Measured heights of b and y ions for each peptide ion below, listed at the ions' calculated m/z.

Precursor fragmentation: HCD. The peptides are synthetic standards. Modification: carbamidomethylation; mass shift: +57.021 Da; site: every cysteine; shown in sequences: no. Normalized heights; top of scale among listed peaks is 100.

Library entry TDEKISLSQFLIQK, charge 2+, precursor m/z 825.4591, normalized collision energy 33
147.11 13 y1
217.08 38 b2
275.17 32 y2
346.12 31 b3
388.26 33 y3
474.22 21 b4
501.34 20 y4
501.76 3 b9^2
575.29 6 b10^2
587.30 58 b5
648.41 17 y5
652.90 16 y11^2
674.34 15 b6
717.42 14 y12^2
774.94 2 y13^2
776.47 10 y6
787.42 12 b7
863.50 37 y7
874.45 4 b8
976.58 18 y8
1002.51 12 b9
1063.61 100 y9
1149.58 14 b10
1176.70 45 y10
1262.66 12 b11
1304.79 7 y11
1375.75 8 b12
1433.84 2 y12
1503.81 2 b13

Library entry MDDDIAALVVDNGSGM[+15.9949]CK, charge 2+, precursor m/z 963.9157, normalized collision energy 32
147.11 3 y1
247.07 22 b2
307.14 19 y2
362.10 23 b3
454.18 9 y3
477.13 100 b4
511.20 24 y4
590.21 20 b5
598.23 14 y5
655.25 31 y6
661.25 20 b6
732.29 35 b7
769.30 48 y7
845.37 14 b8
884.32 55 y8
944.44 6 b9
983.39 89 y9
1082.46 77 y10
1195.54 48 y11
1266.58 37 y12
1337.62 38 y13
1450.70 3 y14

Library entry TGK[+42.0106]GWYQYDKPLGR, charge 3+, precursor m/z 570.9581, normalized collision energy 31
159.08 8 b2
175.12 3 y1
221.64 2 y4^2
232.14 3 y2
285.69 3 y5^2
329.18 22 b3
343.20 1 y6^2
345.22 2 y3
386.20 3 b4
424.73 5 y7^2
442.28 41 y4
488.76 7 y8^2
570.30 27 y9^2
570.37 24 y5
572.28 2 b5
663.34 16 y10^2
683.82 2 b11^2
685.40 18 y6
691.85 100 y11^2
735.35 3 b6
776.90 19 y12^2
805.41 15 y13^2
848.46 25 y7
976.52 16 y8
1139.58 12 y9
1382.69 2 y11

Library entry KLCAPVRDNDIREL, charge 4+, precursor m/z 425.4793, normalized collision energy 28
132.10 12 y1
201.61 8 b3^2
242.19 9 b2
265.67 2 y4^2
390.53 2 b10^3
402.22 44 b3
409.55 23 y10^3
417.25 72 y3
470.76 3 b8^2
473.25 20 b4
480.26 5 b12^3
515.77 10 y8^2
523.27 13 b13^3
527.78 15 b9^2
530.33 29 y4
565.30 24 y9^2
570.31 2 b5
585.29 79 b10^2
613.83 100 y10^2
645.36 5 y5
649.35 2 y11^2

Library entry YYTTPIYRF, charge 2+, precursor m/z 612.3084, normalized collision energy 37
166.09 6 y1
322.19 8 y2
327.13 18 b2
348.20 10 y5^2
428.18 4 b3
485.25 14 y3
598.33 11 y4
695.39 100 y5
796.44 23 y6
897.48 93 y7
1060.55 15 y8

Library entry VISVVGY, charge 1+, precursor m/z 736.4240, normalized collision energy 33
182.08 36 y1
213.16 94 b2
239.10 24 y2
300.19 100 b3
338.17 38 y3
399.26 64 b4
498.33 10 b5

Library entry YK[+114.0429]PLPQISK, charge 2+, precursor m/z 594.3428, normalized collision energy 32
147.11 8 y1
234.14 5 y2
347.23 4 y3
406.21 14 b2
512.81 6 y8^2
572.34 52 y5
616.35 4 b4
685.42 4 y6
782.48 100 y7
841.46 3 b6

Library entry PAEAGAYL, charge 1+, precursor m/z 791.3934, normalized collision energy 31
169.10 35 b2
295.17 19 y2
298.14 100 b3
369.18 51 b4
426.20 32 b5
497.24 80 b6
660.30 28 b7

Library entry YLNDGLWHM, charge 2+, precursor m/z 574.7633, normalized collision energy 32
150.06 4 y1
277.15 32 b2
287.12 100 y2
391.20 4 b3
473.20 42 y3
506.22 2 b4
586.28 11 y4
643.30 30 y5
758.33 25 y6
872.37 95 y7
985.46 21 y8

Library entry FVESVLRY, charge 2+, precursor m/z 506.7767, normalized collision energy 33
182.08 11 y1
247.14 16 b2
338.18 4 y2
376.19 2 b3
451.27 10 y3
550.33 6 y4
637.37 32 y5
766.41 100 y6
865.48 12 y7

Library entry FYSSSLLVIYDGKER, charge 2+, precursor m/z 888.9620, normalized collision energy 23
175.12 5 y1
304.16 2 y2
311.14 9 b2
489.28 17 y4
604.30 12 y5
685.32 10 b6
690.38 3 y12^2
733.90 23 y13^2
767.37 46 y6
798.40 18 b7
815.43 5 y14^2
880.45 100 y7
897.47 17 b8
979.52 48 y8
1010.56 9 b9
1092.60 34 y9
1205.69 8 y10
1292.72 7 y11
1466.78 9 y13

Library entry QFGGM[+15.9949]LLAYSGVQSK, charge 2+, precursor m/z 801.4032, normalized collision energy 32
147.11 10 y1
234.14 34 y2
276.13 16 b2
333.16 8 b3
362.20 39 y3
390.18 4 b4
461.27 9 y4
518.29 32 y5
537.21 4 b5
605.33 57 y6
635.33 4 y12^2
650.30 4 b6
763.38 3 b7
768.39 68 y7
834.42 3 b8
839.43 100 y8
952.51 58 y9
1065.59 27 y10
1212.63 3 y11
1269.65 4 y12
1326.67 16 y13